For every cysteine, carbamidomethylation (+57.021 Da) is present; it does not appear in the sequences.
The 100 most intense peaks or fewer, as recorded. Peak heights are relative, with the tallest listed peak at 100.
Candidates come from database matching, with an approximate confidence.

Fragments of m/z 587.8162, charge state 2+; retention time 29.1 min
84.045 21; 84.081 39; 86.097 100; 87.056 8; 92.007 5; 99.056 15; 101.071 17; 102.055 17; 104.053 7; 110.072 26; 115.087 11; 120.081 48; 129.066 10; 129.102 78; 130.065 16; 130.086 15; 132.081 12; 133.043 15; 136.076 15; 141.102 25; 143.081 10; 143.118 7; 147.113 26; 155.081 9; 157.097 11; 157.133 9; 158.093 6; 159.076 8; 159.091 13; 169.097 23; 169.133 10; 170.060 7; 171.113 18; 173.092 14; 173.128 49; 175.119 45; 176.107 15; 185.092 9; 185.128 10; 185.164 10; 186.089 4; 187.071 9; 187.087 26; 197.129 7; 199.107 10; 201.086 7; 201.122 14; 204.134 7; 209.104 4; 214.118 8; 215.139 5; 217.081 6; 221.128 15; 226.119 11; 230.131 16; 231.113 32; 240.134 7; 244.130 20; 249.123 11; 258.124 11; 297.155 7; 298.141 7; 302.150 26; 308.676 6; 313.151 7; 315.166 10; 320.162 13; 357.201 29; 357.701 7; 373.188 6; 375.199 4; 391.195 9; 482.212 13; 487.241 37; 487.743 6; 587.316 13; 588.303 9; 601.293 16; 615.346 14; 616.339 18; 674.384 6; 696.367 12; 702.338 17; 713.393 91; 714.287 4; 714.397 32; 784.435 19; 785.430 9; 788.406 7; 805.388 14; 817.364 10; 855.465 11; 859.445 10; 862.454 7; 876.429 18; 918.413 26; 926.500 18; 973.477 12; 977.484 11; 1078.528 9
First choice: FTAAAPPSSAVR
Posterior probability: 99%
Chemical formula: C52H83N15O16
Intensity explained: 31%
Backbone bonds with an ion: 6 of 11
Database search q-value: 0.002
Species: Phaeocystis antarctica
Observed mass: 1173.618 Da
Fragment annotation:
120.081  imm F
158.093  y1-NH3
175.119  y1
214.118  AAA internal
221.128  a2
226.119  TAA-H2O internal
231.113  b2-H2O
240.134  AAP internal
244.130  TAA internal
249.123  b2
302.150  b3-H2O
308.676  y6 2+
315.166  TAAA internal
320.162  b3
357.201  y7 2+
357.701  y7 2+ isotope
373.188  b4-H2O
391.195  b4
616.339  y6
696.367  y7-NH3
713.393  y7
714.397  y7 isotope
784.435  y8
855.465  y9
926.500  y10

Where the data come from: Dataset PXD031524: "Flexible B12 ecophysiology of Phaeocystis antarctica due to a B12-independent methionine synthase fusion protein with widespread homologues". The sample is from Phaeocystis antarctica. Cleaved with trypsin. Source instrument: Q Exactive.